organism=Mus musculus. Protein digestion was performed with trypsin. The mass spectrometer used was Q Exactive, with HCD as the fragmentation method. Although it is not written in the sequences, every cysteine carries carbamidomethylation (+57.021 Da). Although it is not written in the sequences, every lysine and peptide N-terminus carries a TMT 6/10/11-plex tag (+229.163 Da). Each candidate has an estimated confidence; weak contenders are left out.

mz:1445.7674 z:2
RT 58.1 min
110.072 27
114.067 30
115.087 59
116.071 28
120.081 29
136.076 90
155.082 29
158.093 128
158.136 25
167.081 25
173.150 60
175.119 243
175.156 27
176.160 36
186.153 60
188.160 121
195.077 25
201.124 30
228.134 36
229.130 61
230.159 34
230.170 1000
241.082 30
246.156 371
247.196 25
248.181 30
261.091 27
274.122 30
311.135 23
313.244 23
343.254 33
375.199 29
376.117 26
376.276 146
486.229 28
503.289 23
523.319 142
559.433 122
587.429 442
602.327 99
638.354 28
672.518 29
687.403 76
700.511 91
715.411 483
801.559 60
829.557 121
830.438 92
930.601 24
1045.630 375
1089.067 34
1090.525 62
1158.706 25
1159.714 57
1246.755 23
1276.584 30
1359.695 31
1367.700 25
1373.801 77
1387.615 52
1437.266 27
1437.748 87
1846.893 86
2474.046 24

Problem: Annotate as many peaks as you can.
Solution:
158.093 y_1-NH3
175.119 y_1
201.124 internal IS
228.134 internal VQ
229.130 y_2-NH3
230.170 cleaved tag
246.156 y_2
261.091 internal EM
375.199 y_3
376.117 internal MED
486.229 y_4-NH3
559.433 a_1
587.429 b_1
602.327 y_5
672.518 a_2
700.511 b_2
715.411 y_6
801.559 a_3
829.557 b_3
830.438 y_7
930.601 b_4
1045.630 b_5
1090.525 y_9
1158.706 b_6
1276.584 y_11
1373.801 b_8
1387.615 y_12-NH3
1437.266 p-NH3++

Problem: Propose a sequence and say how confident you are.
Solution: KLETDISQIQGEMEDIVQEAR
P(correct): 99%

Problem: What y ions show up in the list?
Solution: y1, y2, y3, y5, y6, y7, y9 and y11.

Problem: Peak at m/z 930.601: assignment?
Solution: Peak m/z 930.601 -> b_4: the first 4 residues (KLET), charge 1+.